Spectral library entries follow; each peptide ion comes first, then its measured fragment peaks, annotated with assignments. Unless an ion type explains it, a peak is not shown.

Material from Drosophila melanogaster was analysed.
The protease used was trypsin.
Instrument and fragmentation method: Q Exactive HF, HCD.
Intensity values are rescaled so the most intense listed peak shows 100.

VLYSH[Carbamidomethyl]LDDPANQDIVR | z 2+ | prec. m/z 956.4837
136.076	4	imm(Y)
175.119	15	y1
185.165	10	a2
213.160	13	b2
282.121	3	int SH[Carbamidomethyl]
308.169	4	int H[Carbamidomethyl]L
387.276	16	y3
445.185	3	int YSH[Carbamidomethyl]
538.224	4	int H[Carbamidomethyl]LDD
629.340	8	a5
639.321	8	b5-H2O
657.338	17	b5
725.360	21	y12^2+
742.430	5	a6
768.872	13	y13^2+
770.416	11	b6
850.408	11	y14^2+
885.443	13	b7
895.475	2	y8-NH3
906.961	3	y15^2+
912.492	100	y8
947.972	5	prec-NH3^2+
1000.476	40	b8
1027.514	21	y9
1142.536	31	y10
1255.627	27	y11
1449.701	10	y12
1536.738	4	y13
Reliability: very likely, 90%

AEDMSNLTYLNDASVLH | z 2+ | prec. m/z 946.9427
156.077	63	y1
173.092	14	a2
201.087	27	b2
219.079	18	int MS
245.076	16	int ED
247.075	7	int DM
269.161	46	y2
316.114	100	b3
368.228	14	y3
455.262	24	y4
526.298	23	y5
534.188	7	b5
631.205	11	b6-NH3
641.329	11	y6
755.370	42	y7
761.314	16	b7
868.454	46	y8
1031.511	56	y9
1132.567	76	y10
1245.655	22	y11
1359.688	16	y12
1446.709	18	y13
Reliability: near certain, 99%

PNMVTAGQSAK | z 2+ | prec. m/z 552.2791
84.081	4	imm(K-NH3)
104.053	2	imm(M)
129.102	10	y1-H2O
130.086	2	y1-NH3
147.113	9	y1
184.108	15	a2
195.077	6	b2-NH3
200.140	18	y2-H2O
212.103	100	b2
218.096	2	int NM-CO
218.150	2	y2
246.090	3	int NM
305.183	14	y3
315.148	2	a3
326.117	10	b3-NH3
343.144	41	b3
345.158	3	int NMV
414.216	4	a4
433.240	3	y4
442.215	4	b4
490.263	22	y5
525.248	2	b5-H2O
544.275	2	y6-NH3
561.298	26	y6
644.334	3	y7-H2O
645.320	2	y7-NH3
662.348	76	y7
743.404	2	y8-H2O
761.416	33	y8
892.454	23	y9
1006.500	18	y10
Reliability: near certain, 99%

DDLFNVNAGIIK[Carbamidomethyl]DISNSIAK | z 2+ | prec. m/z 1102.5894
201.124	14	y2-NH3
218.150	29	y2
229.118	15	int DL
231.062	13	b2
262.118	19	int FN
316.151	15	a3
344.145	77	b3
361.184	15	int FNV
375.201	15	int LFN
418.265	17	y4
463.217	16	a4
491.212	31	b4
588.237	21	b5-NH3
605.258	23	b5
619.344	36	y6
687.304	15	b6-NH3
704.323	43	b6
732.427	33	y7
750.921	13	y14^2+
847.453	48	y8
857.472	8	y16^2+
889.402	19	b8
928.453	8	b17-H2O^2+
931.013	14	y17^2+
946.433	13	b9
1032.568	52	y9
1145.658	56	y10
1258.734	22	y11
1315.771	64	y12
1386.800	42	y13
1483.805	20	y14-NH3
1500.843	100	y14
1599.892	22	y15
1713.937	23	y16
Reliability: very likely, 90%